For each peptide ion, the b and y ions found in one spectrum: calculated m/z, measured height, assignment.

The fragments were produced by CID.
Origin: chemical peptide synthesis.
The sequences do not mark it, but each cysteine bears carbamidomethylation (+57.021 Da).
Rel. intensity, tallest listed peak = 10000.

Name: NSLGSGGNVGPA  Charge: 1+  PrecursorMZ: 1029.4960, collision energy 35
514.26/103 <y_6>
571.28/361 <y_7>
573.26/87 <b_7>
658.32/102 <y_8>
687.31/2112 <b_8>
715.34/2408 <y_9>
786.37/10000 <b_9>
828.42/2290 <y_10>
843.40/3464 <b_10>
915.45/1022 <y_11>
940.45/1868 <b_11>

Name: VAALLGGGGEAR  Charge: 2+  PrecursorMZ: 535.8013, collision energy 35
171.11/261 <b_2>
175.12/179 <y_1>
242.15/898 <b_3>
246.16/468 <y_2>
302.15/63 <y_7^2>
355.23/1844 <b_4>
375.20/357 <y_3>
415.23/112 <y_9^2>
432.22/721 <y_4>
450.75/834 <y_10^2>
468.32/5303 <b_5>
486.27/190 <y_11^2>
489.24/1067 <y_5>
525.34/1836 <b_6>
546.26/2247 <y_6>
582.36/892 <b_7>
603.28/10000 <y_7>
639.38/452 <b_8>
696.40/289 <b_9>
716.37/3486 <y_8>
825.45/541 <b_10>
829.45/710 <y_9>
896.48/303 <b_11>
900.49/514 <y_10>
971.53/37 <y_11>

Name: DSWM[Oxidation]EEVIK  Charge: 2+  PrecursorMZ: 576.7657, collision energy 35
203.07/435 <b_2>
260.20/1063 <y_2>
309.18/12 <y_5^2>
359.27/836 <y_3>
389.15/288 <b_3>
475.74/10000 <y_7^2>
488.31/1628 <y_4>
519.25/1091 <y_8^2>
536.18/1666 <b_4>
617.35/4084 <y_5>
665.22/525 <b_5>
764.39/3938 <y_6>
794.27/568 <b_6>
893.33/1281 <b_7>
950.47/1632 <y_7>
1006.42/2627 <b_8>
1037.50/16 <y_8>

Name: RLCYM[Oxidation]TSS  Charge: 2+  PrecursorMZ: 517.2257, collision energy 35
193.08/745 <y_2>
270.19/249 <b_2>
294.13/857 <y_3>
297.15/3 <b_4^2>
370.66/261 <b_5^2>
421.19/1110 <b_6^2>
430.22/857 <b_3>
441.16/946 <y_4>
464.70/10000 <b_7^2>
593.29/753 <b_4>
604.23/685 <y_5>
740.32/2737 <b_5>
764.26/252 <y_6>
841.37/3672 <b_6>
877.34/51 <y_7>
928.40/1448 <b_7>